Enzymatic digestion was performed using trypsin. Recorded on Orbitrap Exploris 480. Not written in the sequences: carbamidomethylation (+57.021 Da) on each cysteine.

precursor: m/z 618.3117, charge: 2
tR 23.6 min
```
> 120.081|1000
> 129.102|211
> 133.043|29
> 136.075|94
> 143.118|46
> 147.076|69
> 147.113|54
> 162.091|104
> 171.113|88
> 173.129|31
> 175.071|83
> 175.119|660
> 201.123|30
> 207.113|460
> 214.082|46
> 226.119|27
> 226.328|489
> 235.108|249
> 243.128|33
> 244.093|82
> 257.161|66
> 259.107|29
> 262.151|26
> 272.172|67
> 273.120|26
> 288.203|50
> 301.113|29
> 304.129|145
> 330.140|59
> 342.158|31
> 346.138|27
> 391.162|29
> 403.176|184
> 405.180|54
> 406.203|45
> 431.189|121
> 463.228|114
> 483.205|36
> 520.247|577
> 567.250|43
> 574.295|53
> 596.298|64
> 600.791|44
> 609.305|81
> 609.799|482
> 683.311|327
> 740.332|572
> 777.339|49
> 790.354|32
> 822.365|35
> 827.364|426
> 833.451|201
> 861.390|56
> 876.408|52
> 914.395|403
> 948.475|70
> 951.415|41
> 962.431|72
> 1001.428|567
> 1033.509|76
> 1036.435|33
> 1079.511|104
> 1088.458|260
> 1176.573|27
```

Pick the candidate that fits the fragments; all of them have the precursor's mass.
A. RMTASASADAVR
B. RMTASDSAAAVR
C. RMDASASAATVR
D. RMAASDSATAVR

RMDASASAATVR (C).

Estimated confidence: confident, 99%
Annotation: y1 at 175.119; y9 at 833.451; y10 at 948.475; y11 at 1079.511; b3 at 403.176; b8 at 790.354; b9 at 861.390; b10 at 962.431; y2-NH3 at 257.161; p-H2O²⁺ at 609.305; p-NH3²⁺ at 609.799
Probable co-eluting peptide: FSSSSGYGGGSSR/2 at m/z 618.27, with b2 at 235.108; y2 at 262.151; y4 at 406.203; y5 at 463.228; y6 at 520.247; y7 at 683.311; y8 at 740.332; y9 at 827.364; y10 at 914.395; y11 at 1001.428; y12 at 1088.458